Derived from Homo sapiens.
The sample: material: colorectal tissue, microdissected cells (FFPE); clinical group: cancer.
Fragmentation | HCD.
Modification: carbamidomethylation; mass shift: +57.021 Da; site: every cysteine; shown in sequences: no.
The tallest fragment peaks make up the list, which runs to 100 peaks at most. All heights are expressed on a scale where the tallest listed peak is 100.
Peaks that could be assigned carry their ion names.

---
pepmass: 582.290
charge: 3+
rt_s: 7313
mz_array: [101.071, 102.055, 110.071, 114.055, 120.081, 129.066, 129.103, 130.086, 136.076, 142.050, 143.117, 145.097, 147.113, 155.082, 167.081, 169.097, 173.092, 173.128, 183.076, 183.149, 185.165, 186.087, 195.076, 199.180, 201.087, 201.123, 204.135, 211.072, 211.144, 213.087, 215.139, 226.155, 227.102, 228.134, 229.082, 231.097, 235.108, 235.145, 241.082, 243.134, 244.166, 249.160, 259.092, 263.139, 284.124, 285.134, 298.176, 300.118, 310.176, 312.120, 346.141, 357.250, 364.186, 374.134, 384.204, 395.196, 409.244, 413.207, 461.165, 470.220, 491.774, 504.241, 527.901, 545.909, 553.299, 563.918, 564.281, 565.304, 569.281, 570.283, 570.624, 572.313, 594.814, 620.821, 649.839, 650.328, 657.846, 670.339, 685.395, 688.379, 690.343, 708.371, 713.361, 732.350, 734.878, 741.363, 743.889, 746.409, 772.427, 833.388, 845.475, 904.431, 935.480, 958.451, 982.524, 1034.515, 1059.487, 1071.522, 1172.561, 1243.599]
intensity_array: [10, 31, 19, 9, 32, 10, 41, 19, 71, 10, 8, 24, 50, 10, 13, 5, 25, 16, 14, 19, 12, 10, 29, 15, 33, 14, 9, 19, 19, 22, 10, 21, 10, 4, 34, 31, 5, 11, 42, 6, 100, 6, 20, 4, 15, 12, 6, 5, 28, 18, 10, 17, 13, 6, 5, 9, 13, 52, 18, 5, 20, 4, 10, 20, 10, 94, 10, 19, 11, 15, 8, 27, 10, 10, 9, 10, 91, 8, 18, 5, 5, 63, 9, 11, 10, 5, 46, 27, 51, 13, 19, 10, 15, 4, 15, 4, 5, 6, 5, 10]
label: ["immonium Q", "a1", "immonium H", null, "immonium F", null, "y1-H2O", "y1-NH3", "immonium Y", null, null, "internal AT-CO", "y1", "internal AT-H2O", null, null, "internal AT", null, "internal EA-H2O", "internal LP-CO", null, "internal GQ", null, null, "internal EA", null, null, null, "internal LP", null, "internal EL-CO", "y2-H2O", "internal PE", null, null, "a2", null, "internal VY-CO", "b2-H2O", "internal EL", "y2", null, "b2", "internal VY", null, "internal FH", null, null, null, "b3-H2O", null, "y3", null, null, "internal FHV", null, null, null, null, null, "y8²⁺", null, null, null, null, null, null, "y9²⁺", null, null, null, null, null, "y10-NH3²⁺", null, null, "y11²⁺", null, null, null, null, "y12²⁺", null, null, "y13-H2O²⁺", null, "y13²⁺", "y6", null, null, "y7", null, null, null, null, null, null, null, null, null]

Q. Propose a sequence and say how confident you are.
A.
* EEATGQFHVYPELPK - 0.99

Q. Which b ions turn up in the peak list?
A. b2.

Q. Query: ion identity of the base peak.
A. The peak at m/z 244.166 comes from y2, that is, the last 2 residues (PK), charge 1+.